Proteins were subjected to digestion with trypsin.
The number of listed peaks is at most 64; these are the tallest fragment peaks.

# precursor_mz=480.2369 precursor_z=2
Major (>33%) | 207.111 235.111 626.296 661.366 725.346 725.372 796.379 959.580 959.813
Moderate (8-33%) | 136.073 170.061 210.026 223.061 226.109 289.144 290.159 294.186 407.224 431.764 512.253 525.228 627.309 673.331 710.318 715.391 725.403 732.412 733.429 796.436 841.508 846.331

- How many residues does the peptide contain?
  Number of residues: 8.

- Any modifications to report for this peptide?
  Yes. Reportable: oxidation on M6.

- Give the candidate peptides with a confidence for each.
  YAVNAM[Oxidation]FK
Match confidence: firm

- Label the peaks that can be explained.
  294.186 → y2
512.253 → y4
626.296 → y5
725.372 → y6
235.111 → b2
732.412 → y7-CH4SO
207.111 → a2
136.073 → imm. Y

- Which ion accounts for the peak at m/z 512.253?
  m/z: 512.253 | Ion: y4 | Description: the last 4 residues (AMFK), charge 1+

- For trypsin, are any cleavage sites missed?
  It has none.

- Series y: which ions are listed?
  y2, y4, y5 and y6.

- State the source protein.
  Heat shock protein kDa (D915_009023, A0A2H1BWW3), residues 548 to 555.